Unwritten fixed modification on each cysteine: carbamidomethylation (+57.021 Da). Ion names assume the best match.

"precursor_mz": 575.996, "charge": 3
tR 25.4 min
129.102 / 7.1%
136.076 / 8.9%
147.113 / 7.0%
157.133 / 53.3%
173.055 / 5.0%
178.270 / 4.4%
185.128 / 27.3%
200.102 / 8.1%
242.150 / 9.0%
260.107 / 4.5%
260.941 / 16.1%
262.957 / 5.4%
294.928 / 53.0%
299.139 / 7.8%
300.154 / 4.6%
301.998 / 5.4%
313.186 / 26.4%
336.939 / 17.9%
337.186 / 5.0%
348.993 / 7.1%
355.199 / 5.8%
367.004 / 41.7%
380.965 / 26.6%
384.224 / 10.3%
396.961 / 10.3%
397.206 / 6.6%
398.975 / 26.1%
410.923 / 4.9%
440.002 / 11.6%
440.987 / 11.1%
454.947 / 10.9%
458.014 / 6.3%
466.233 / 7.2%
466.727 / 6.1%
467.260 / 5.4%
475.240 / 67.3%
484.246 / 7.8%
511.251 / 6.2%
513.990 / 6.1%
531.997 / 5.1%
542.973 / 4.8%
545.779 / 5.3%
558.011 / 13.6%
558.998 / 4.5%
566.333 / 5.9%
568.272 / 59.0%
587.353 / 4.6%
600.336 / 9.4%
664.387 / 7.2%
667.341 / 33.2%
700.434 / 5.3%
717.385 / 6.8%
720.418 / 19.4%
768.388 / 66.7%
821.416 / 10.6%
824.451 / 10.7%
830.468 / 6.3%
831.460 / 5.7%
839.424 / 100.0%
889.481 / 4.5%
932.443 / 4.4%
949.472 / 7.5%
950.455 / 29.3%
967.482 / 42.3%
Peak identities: 587.353 = y5; 700.434 = y6 +L; 600.336 = y11^2; 664.387 = y12^2 +K; 542.973 = y15^3 +AEV; 300.154 = b3 +VAE; 889.481 = b9; 566.333 = b6-H2O
Top candidate: VAEVKGPAHHLLLGER
Confidence: 90%
Monoisotopic mass: 1724.9686 Da
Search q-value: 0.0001
Likely interfering peptide: ALQATVGNSYK [z=2] - 147.113 = y1; 185.128 = b2; 313.186 = b3; 384.224 = b4; 397.206 = y3; 511.251 = y4; 568.272 = y5; 667.341 = y6; 768.388 = y7; 839.424 = y8; 967.482 = y9

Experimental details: The sample derives from Mus musculus. Sample details: material: liver; time: adult; extract: 80S ribosome (monosome) proteins. Proteolysis: trypsin. Measured on Orbitrap Fusion Lumos (HCD).